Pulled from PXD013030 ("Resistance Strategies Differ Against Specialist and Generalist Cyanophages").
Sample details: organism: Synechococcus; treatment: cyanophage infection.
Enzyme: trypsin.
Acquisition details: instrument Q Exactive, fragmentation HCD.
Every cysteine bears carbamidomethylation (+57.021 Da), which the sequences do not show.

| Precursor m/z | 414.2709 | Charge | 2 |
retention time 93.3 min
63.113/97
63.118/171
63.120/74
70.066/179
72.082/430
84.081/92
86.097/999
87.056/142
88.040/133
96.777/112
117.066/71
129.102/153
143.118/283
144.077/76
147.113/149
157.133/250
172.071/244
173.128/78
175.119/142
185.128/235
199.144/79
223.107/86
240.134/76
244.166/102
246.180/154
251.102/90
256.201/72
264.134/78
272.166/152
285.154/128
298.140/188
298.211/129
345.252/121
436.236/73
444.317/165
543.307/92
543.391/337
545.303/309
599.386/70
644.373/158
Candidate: NGIVVVVK (prob. 99%)
Calculated monoisotopic mass: 826.5276 Da
Mass error: -0.5 ppm
Intensity explained: 50%
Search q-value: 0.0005
Observed mass: 826.527 Da
Peak annotations:
63.113/97 = ?
63.118/171 = ?
63.120/74 = ?
70.066/179 = ?
72.082/430 = V immonium
84.081/92 = K-NH3 immonium
86.097/999 = L/I immonium
87.056/142 = a1
88.040/133 = ?
96.777/112 = ?
117.066/71 = ?
129.102/153 = y1-H2O
143.118/283 = ?
144.077/76 = a2
147.113/149 = y1
157.133/250 = ?
172.071/244 = b2
173.128/78 = ?
175.119/142 = ?
185.128/235 = ?
199.144/79 = int VV
223.107/86 = ?
240.134/76 = ?
244.166/102 = ?
246.180/154 = y2
251.102/90 = ?
256.201/72 = ?
264.134/78 = ?
272.166/152 = ?
285.154/128 = b3
298.140/188 = ?
298.211/129 = int VVV
345.252/121 = y3
436.236/73 = ?
444.317/165 = y4
543.307/92 = ?
543.391/337 = y5
545.303/309 = ?
599.386/70 = ?
644.373/158 = ?